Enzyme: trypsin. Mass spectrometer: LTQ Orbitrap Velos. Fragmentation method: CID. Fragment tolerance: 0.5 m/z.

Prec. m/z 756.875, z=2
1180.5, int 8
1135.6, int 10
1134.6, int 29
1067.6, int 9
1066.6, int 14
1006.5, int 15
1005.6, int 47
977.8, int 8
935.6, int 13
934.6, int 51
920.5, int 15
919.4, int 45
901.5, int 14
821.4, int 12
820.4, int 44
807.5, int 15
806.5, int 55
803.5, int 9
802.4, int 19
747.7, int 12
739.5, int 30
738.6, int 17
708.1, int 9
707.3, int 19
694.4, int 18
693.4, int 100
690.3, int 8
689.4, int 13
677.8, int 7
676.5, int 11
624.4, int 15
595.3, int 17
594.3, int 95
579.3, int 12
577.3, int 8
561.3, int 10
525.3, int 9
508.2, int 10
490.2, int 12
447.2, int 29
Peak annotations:
447.2,y4
594.3,y5 +F
693.4,y6 +V
806.5,y7 +I
934.6,y8 +Q
1005.6,y9 +A
1134.6,y10 +E
677.8,y12++ +GY
508.2,b5
579.3,b6 +A
707.3,b7 +Q
820.4,b8 +I
919.4,b9 +V
1066.6,b10 +F
1180.5,b11 +N
577.3,y5-NH3
490.2,b5-H2O
561.3,b6-H2O
689.4,b7-H2O
802.4,b8-H2O
901.5,b9-H2O
595.3,y5 isotope
694.4,y6 isotope
708.1,b7 isotope
803.5,b8-H2O isotope
807.5,y7 isotope
821.4,b8 isotope
920.5,b9 isotope
935.6,y8 isotope
1006.5,y9 isotope
1067.6,b10 isotope
1135.6,y10 isotope
Peptide candidates:
1. SAGYEAQIVFNSAR (prob. 99%)
Molecular formula: C66H101N19O22
Theoretical neutral mass: 1511.7369 Da
Intensity explained: 88%
Backbone bonds with an ion: 9 of 13
Observed mass: 1511.735 Da
Order not shown by the fragments: S1-A2, G3-Y4, S12-R14